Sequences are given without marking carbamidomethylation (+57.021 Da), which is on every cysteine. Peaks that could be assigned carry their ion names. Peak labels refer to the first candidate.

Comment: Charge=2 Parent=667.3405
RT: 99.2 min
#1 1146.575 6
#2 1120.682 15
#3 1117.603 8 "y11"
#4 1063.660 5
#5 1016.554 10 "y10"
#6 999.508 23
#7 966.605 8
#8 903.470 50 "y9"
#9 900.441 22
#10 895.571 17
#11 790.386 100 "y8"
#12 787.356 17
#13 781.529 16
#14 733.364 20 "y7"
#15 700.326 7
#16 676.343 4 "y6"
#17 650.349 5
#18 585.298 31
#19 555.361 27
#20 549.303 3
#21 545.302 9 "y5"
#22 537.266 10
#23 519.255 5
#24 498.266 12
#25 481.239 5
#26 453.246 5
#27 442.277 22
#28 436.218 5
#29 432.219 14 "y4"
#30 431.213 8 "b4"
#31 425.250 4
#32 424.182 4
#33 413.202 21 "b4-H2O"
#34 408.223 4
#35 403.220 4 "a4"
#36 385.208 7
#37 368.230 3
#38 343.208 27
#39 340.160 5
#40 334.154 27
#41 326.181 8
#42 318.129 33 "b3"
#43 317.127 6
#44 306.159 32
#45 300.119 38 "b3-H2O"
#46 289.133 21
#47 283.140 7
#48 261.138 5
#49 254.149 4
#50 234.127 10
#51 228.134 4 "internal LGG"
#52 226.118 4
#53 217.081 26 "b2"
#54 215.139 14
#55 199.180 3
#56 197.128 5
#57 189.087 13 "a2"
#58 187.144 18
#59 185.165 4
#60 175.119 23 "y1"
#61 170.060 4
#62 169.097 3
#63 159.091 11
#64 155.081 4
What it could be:
- SETLLGGMIGAER (confidence 99%)
Modified residues: none
Theoretical neutral mass: 1332.6708 Da
Intensity explained: 43%
Cleavages seen: 9 of 12
Likely interfering peptide: LTGPANILIVPAR, 2+, precursor 667.91. Ions: b2 215.139, y3 343.208, y4 442.277, y5 555.361, y7 781.529, y8 895.571, y9 966.605, y10 1063.660, y11 1120.682

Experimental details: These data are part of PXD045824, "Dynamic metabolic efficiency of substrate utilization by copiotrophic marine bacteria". Organisms in this study: Alteromonas macleodii and Ruegeria pomeroyi DSS-3. Experimental condition: strain: DSS-3; material: cells; medium: acetate. Digestion protease: trypsin. Analysis was carried out on Orbitrap Fusion.